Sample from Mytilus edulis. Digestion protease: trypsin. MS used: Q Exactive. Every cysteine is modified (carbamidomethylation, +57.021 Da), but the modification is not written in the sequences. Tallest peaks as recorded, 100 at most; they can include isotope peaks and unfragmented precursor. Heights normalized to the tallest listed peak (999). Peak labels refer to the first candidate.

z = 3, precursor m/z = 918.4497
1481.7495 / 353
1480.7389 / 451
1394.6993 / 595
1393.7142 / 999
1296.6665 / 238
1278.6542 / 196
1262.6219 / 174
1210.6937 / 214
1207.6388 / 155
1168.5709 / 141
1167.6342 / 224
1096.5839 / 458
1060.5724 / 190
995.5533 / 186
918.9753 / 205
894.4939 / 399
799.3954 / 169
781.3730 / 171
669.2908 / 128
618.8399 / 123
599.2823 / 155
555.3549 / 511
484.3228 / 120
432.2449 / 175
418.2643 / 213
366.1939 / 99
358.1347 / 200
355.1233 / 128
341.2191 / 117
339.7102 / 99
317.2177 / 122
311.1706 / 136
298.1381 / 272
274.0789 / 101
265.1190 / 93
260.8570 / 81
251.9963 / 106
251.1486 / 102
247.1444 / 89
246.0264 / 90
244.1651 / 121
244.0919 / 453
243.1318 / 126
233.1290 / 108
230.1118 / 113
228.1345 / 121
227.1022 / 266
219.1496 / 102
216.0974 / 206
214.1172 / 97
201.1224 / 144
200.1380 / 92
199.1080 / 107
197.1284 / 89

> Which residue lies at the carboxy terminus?
Lysine, symbol K.

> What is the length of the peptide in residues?
A total of 25 residues.

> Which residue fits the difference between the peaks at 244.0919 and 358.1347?
Subtraction gives 114.0428, which matches the residue mass of asparagine (N) (114.0429).

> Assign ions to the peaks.
| m/z | ion |
|---|---|
| 317.2177 | y3 |
| 418.2643 | y4 |
| 339.7102 | y6^2 |
| 894.4939 | y8 |
| 995.5533 | y9 |
| 1096.5839 | y10 |
| 1167.6342 | y11 |
| 1296.6665 | y12 |
| 1393.7142 | y13 |
| 1480.7389 | y14 |
| 244.0919 | b2 |
| 358.1347 | b3 |
| 599.2823 | b5 |
| 799.3954 | b7 |
| 200.1380 | y2-H2O |
| 201.1224 | y2-NH3 |
| 1278.6542 | y12-H2O |
| 669.2908 | b6-NH3 |
| 781.3730 | b7-H2O |
| 216.0974 | a2 |
| 199.1080 | internal PE-CO |
| 227.1022 | internal PE |
| 228.1345 | internal NI |
| 298.1381 | internal PEA |
| 1481.7495 | y14 13C |

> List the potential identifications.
{"NENIQSLCSQVSPEATTDTFLTVAK": "99%"}

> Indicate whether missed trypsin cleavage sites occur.
Missed sites: 0.

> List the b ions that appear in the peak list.
b2, b3, b5 and b7.

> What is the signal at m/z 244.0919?
m/z 244.0919 corresponds to b2, i.e. the first 2 residues (NE), charge 1+.